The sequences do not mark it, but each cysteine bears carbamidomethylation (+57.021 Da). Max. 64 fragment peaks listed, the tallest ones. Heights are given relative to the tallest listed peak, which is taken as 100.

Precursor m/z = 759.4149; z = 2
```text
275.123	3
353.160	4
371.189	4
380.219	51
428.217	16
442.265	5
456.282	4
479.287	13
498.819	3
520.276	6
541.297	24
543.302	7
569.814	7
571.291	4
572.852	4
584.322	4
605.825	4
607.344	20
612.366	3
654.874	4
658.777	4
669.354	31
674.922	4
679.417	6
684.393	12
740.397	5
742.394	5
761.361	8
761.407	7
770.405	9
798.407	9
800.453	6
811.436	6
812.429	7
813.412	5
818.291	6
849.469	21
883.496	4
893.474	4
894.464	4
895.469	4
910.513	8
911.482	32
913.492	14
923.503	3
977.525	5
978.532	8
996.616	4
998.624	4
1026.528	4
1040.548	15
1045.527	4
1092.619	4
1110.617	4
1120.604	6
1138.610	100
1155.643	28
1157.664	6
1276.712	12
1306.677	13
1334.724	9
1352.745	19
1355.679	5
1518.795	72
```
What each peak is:
380.219,y2+ +K[+86.0368]F
479.287,y3+ +V
607.344,y4+ +Q
849.469,y6+ +EL
977.525,y7+ +Q
428.217,b4+
541.297,b5+ +L
669.354,b6+ +Q
798.407,b7+ +E
911.482,b8+ +L
1138.610,b10+ +QV
1352.745,b11+ +K[+86.0368]
893.474,b8-H2O+
894.464,b8-NH3+
1120.604,b10-H2O+
1334.724,b11-H2O+
770.405,a7+
1110.617,a10+
442.265,QVK[+86.0368] internal
Matches:
#1 VEAQLQELQVK[+86.0368]F [90%]
PTMs: hydroxyisobutyrylation on K11
Chemical formula: C69H112N16O22
Matched intensity: 52%
Backbone bonds with an ion: 8 of 11
Termini: one end was not made by the enzyme
Order not shown by the fragments: V1-Q4

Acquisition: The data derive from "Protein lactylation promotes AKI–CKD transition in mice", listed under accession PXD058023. The sample analysed here came from Mus musculus. Conditions of this sample: material: kidney. The digestion used trypsin. Tandem mass spectra were obtained on timsTOF Pro. Fragment m/z values are singly charged equivalents where a charge could be assigned, and as recorded otherwise.